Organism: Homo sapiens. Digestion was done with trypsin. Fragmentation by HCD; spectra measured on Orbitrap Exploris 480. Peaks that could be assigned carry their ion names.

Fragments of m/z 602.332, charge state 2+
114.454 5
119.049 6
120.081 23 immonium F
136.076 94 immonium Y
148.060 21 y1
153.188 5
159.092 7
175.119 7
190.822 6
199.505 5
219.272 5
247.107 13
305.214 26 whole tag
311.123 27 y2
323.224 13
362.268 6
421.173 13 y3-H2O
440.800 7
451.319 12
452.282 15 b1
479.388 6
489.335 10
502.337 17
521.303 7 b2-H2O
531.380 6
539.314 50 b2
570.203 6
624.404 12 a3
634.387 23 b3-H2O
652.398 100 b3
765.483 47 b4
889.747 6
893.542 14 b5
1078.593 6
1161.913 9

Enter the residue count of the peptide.
Its length is 7 residues.

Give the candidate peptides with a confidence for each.
[+304.2071]-FSLLQYE (confidence 99%)

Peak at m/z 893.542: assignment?
m/z 893.542 is identified as b5, representing the first 5 residues (FSLLQ), charge 1+.